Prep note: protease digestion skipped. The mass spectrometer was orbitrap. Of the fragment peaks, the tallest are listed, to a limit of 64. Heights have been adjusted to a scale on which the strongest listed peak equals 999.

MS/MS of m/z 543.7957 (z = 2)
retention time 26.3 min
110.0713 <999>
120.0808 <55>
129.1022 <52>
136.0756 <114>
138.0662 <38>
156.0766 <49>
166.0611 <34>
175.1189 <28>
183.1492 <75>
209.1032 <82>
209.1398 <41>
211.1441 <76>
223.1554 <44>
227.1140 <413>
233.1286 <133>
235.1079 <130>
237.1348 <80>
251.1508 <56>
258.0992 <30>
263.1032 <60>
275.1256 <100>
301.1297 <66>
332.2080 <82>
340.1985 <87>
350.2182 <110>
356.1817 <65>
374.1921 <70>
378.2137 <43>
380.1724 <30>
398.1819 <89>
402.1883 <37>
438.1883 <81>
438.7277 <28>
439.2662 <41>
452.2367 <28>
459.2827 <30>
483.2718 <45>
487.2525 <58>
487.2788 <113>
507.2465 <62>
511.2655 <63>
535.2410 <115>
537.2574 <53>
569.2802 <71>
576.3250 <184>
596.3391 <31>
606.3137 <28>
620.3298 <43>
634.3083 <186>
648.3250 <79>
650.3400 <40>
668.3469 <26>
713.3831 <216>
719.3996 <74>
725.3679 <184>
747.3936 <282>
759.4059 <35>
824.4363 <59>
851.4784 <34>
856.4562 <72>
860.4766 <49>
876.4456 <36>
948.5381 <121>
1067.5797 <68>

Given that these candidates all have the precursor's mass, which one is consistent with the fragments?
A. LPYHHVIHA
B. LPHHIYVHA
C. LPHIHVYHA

LPYHHVIHA, listed as A.

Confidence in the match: very high, 99%
Ion assignments:
mz,ion
110.0713,immonium H
136.0756,immonium Y
183.1492,a2
209.1032,y2-H2O
209.1398,int(HV-CO)
211.1441,b2
223.1554,int(IH-CO)
227.1140,y2
237.1348,int(HV)
251.1508,int(IH)
275.1256,int(HH)
301.1297,int(YH)
340.1985,y3
350.2182,int(HVI)
374.1921,int(HHV)
398.1819,int(PYH)
438.1883,int(YHH)
438.7277,y7++
439.2662,y4
483.2718,a4
487.2525,y8++
487.2788,int(HHVI)
511.2655,b4
535.2410,int(PYHH)
537.2574,int(YHHV)
576.3250,y5
620.3298,a5
634.3083,int(PYHHV)
648.3250,b5
713.3831,y6
719.3996,a6
747.3936,b6
860.4766,b7
876.4456,y7
Likely interfering peptide: DFVGVHQER, 2+, precursor 543.77. Ions: y1 175.1189, b2 263.1032, y4 569.2802, y5 668.3469, y6 725.3679, y7 824.4363